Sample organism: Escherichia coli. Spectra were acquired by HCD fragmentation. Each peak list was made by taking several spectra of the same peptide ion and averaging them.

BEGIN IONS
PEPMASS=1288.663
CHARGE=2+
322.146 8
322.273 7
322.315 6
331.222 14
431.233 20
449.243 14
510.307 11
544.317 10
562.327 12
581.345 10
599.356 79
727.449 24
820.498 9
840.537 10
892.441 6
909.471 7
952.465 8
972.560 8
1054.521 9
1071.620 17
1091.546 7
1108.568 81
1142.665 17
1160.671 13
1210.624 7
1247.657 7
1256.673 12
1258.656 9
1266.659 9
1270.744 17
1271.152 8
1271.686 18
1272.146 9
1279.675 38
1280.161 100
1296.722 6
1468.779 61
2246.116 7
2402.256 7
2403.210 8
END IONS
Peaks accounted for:
* 331.222 = y2 +RR
* 909.471 = y8
* 1108.568 = y10 +AQ
* 1054.521 = y19^2
* 1296.722 = b11
* 1468.779 = b13 +GD
* 2246.116 = b21
* 892.441 = y8-NH3
* 1091.546 = y10-NH3
* 1279.675 = p-H2O^2
* 1280.161 = p-NH3^2
Top hit: ILNKPMNMQLLGDAQPHTGGERR [90%]
Modified residues: none
Monoisotopic mass: 2575.3111 Da
Bonds covered: 5 of 22
Protein match: ATP-dependent RNA helicase DeaD (deaD, P0A9P6)
Residues: 550-572
Stretches of unproven order: I1-K4, P5-L11, G12-D13, A14-Q15, P16-E21